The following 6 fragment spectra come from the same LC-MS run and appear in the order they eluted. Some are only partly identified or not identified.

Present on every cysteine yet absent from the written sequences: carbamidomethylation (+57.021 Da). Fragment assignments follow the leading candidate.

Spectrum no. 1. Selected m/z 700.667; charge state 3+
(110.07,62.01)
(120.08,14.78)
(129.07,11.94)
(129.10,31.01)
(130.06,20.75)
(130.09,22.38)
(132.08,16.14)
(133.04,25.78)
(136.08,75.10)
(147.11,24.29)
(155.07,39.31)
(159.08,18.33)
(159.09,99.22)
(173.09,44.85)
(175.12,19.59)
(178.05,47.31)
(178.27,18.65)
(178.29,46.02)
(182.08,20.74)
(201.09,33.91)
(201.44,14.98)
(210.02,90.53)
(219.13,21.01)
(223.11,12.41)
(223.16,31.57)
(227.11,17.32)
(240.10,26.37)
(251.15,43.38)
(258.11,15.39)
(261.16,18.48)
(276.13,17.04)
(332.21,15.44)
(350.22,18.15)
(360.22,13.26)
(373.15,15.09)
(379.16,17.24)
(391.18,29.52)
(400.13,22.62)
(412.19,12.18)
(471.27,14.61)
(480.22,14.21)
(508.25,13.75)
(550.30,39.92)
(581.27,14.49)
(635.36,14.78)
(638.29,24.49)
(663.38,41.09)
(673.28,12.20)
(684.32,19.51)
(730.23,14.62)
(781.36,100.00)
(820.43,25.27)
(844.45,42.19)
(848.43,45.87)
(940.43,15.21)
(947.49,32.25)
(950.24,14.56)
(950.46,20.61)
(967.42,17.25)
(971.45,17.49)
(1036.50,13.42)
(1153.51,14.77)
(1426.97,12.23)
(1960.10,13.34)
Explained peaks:
110.07: immonium H
159.09: immonium W
227.11: y2
373.15: internal WGE
391.18: y8²⁺
412.19: y4
480.22: b4
581.27: b5
638.29: b6
684.32: y7
781.36: y8
820.43: a8
848.43: b8
947.49: b9
967.42: y10
1153.51: y11
Call: VDHQTGPIVWGEPGTNGQHA (confident, 99%)
Intensity explained: 31%
Protein's organism: Homo sapiens

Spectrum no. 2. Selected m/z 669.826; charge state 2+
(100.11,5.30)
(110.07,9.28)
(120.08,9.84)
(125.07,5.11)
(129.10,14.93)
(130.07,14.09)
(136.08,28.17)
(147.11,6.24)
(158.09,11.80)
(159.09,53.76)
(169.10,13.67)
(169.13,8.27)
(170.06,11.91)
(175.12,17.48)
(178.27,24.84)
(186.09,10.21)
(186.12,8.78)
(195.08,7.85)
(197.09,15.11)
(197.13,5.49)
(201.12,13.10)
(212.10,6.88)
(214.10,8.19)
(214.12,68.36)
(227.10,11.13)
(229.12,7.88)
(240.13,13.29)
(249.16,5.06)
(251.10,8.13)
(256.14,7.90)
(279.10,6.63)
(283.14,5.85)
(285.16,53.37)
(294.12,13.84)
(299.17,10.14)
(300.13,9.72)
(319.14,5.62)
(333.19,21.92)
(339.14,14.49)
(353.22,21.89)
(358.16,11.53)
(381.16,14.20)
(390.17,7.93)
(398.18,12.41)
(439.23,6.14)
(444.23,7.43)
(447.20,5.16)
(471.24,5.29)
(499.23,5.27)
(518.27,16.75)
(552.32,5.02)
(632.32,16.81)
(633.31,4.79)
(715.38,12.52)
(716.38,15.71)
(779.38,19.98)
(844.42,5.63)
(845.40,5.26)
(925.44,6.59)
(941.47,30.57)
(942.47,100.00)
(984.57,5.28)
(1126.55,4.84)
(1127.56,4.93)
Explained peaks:
136.08: immonium Y
158.09: y1-NH3
159.09: immonium W
175.12: y1
195.08: b2-NH3
212.10: b2
381.16: b3-NH3
390.17: internal PEY
398.18: b3
439.23: y3
471.24: y7²⁺
552.32: y4
715.38: y5
844.42: y6
941.47: y7
1127.56: y8
Call: NPWPEYIYTR (confident, 99%)
Intensity explained: 25%
Protein's organism: Homo sapiens

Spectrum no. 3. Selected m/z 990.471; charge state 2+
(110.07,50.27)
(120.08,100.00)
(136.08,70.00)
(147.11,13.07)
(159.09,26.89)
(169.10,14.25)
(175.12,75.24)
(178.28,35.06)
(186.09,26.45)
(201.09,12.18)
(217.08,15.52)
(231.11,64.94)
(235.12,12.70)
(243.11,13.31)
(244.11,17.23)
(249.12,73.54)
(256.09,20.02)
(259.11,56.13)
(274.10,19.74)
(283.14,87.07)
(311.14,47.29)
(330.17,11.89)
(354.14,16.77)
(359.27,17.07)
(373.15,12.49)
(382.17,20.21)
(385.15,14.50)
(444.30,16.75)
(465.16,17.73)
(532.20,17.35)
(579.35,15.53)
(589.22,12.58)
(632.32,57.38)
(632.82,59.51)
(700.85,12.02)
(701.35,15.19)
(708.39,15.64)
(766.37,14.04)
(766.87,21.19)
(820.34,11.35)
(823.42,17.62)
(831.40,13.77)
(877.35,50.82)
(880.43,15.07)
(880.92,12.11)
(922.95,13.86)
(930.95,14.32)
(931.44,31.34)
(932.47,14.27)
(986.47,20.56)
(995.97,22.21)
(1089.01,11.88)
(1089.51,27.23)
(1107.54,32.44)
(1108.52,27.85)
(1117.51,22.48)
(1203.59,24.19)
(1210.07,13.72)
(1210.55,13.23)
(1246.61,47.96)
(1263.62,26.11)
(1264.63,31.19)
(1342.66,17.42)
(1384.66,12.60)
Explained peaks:
120.08: immonium F
136.08: immonium Y
147.11: y1
243.11: internal QGG
283.14: a2
311.14: b2
359.27: y3
382.17: b3
465.16: internal YDEG
579.35: y5
708.39: y6
823.42: y7
Call: FYAEQGGQIYDEGYLVK (fairly confident, 95%)
Intensity explained: 25%
Protein's organism: Homo sapiens

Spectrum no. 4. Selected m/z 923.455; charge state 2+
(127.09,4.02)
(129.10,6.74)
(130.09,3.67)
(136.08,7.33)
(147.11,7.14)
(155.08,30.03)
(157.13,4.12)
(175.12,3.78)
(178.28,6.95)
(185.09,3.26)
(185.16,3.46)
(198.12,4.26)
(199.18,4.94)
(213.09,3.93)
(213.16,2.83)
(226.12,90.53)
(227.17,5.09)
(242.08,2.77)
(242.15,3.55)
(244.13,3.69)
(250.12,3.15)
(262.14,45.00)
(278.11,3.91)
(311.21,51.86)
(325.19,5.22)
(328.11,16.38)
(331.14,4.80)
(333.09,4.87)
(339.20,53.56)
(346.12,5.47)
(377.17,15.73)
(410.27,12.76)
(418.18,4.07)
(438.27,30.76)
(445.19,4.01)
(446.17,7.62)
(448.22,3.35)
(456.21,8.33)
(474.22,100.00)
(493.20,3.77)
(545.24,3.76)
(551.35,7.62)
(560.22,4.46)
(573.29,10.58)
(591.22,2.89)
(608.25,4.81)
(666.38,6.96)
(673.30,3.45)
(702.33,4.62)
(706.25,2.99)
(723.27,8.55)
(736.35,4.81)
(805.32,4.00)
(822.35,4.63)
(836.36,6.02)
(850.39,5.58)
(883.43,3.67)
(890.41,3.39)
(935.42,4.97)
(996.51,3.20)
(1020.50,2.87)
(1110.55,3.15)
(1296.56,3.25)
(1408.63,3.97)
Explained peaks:
127.09: a2
129.10: y1-H2O
130.09: y1-NH3
136.08: immonium Y
147.11: y1
155.08: b2
185.09: internal PD-CO
185.16: internal IV-CO
198.12: a3
213.09: internal PD
213.16: internal IV
226.12: b3
242.15: internal GAI
244.13: y2-H2O
250.12: internal NY-CO
262.14: y2
278.11: internal NY
311.21: a4
328.11: internal PDD
331.14: internal CGI
333.09: internal DCG
339.20: b4
377.17: y3
410.27: a5
438.27: b5
445.19: internal CGIN
446.17: internal IDCG
448.22: internal GINY
456.21: y4-H2O
474.22: y4
551.35: b6
573.29: y5
666.38: b7
736.35: y6
850.39: y7
883.43: b9
996.51: b10
1020.50: y9
1408.63: y12
Call: PGAIVIDCGINYVPDDK (confident, 99%)
Intensity explained: 84%
Protein's organism: Homo sapiens

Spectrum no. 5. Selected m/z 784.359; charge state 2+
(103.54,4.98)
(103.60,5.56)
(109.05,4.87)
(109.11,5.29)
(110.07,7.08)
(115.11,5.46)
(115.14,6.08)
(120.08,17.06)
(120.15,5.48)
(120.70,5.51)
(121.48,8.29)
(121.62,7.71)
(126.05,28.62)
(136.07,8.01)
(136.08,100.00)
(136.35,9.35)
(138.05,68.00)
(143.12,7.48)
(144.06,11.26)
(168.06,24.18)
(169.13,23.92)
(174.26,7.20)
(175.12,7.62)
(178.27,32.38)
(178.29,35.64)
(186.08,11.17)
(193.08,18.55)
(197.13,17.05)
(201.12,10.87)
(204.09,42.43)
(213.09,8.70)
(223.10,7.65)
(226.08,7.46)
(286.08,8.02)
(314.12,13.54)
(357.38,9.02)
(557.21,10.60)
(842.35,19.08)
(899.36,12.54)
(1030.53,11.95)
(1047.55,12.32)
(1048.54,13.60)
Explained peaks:
136.08: immonium Y
193.08: y2
213.09: b2
557.21: b5
842.35: b8
899.36: b9
Call: DPDQTDGLGLSYLSS (leaning, 75%)

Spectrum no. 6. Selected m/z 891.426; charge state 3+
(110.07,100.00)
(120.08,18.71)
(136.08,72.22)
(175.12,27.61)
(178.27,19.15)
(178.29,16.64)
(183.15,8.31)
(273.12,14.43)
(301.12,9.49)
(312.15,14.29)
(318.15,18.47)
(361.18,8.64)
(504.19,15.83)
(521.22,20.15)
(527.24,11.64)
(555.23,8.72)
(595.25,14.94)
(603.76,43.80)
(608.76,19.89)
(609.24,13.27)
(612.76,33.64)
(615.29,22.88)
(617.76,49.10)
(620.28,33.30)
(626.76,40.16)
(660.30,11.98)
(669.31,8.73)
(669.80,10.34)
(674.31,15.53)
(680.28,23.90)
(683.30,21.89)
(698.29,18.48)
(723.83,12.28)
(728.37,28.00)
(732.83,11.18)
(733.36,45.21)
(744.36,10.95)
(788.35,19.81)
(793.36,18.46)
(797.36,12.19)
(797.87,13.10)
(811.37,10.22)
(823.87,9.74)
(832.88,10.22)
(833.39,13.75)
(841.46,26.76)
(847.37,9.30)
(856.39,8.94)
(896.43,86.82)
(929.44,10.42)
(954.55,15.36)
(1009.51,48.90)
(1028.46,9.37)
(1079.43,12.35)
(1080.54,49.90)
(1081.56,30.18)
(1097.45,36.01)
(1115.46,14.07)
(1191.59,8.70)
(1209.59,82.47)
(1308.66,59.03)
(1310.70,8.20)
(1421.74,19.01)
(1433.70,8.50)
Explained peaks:
120.08: immonium F
136.08: immonium Y
175.12: y1
312.15: b3
615.29: y4
728.37: y5
744.36: b7
841.46: y6
929.44: b9
954.55: y7
1433.70: y12
Call: PVDPATYGQFYGGDSYIILYNYR (fairly confident, 90%)
Intensity explained: 17%

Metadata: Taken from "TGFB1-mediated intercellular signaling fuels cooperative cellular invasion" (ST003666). Sample source (organism): Homo sapiens. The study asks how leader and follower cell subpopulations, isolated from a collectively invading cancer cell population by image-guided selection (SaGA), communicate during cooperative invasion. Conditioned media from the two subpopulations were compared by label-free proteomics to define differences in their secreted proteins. Experimental condition: material: conditioned medium; strain: follower subpopulation. Digestion was done with trypsin. Data were collected with HCD fragmentation on Thermo Orbitrap Fusion Lumos Tribrid.